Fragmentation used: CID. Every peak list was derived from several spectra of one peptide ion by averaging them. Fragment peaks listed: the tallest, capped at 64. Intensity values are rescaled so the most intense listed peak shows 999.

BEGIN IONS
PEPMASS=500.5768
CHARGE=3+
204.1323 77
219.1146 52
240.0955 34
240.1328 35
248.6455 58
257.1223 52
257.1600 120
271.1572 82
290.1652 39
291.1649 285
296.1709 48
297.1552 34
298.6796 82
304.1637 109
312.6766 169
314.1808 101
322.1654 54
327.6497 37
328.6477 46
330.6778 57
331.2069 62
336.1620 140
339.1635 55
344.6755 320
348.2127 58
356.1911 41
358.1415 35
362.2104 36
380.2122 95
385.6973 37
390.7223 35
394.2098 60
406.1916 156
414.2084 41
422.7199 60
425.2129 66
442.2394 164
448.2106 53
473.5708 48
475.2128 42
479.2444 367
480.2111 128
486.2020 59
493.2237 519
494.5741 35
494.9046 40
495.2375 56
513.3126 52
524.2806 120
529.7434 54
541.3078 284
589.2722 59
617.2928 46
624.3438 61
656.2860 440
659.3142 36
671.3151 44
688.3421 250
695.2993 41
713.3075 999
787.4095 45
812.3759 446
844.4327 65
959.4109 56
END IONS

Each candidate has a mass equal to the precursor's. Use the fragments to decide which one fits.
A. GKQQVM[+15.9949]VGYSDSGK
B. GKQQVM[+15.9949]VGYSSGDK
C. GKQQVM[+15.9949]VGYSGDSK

Option A: GKQQVM[+15.9949]VGYSDSGK. Matched b and y ions: 21 for A, 19 for B and 19 for C.

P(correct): 0.99
Marked peaks:
  713.3075 y(7)+
  493.2237 y(5)+
  812.3759 y(8)+
  656.2860 y(6)+
  479.2444 prec-CH4SO+++
  344.6755 b(6)++
  291.1649 y(3)+
  541.3078 b(5)+
  688.3421 b(6)+
  442.2394 b(4)+
  406.1916 y(4)+
  336.1620 b(6)-NH3++
  480.2111 y(9)++
  257.1600 internal KQ
  524.2806 b(5)-NH3+
  314.1808 b(3)+
  271.1572 b(5)++
  204.1323 y(2)+
  425.2129 b(4)-NH3+
  844.4327 b(8)+
  624.3438 b(6)-CH4SO+
  394.2098 b(7)++
  422.7199 b(8)++
  959.4109 y(9)+
  495.2375 prec-NH3+++ iso1
  529.7434 y(10)++
  448.2106 y(9)-CH4SO++
  513.3126 a(5)+
  257.1223 internal QQ
  296.1709 b(3)-H2O+
  328.6477 y(6)++
  787.4095 b(7)+
  671.3151 b(6)-NH3+
  475.2128 y(5)-H2O+
  356.1911 internal QQV
  695.2993 y(7)-H2O+
  414.2084 b(8)-NH3++
  494.9046 prec-NH3+++
  385.6973 b(7)-NH3++
  494.5741 prec-H2O+++
  297.1552 b(3)-NH3+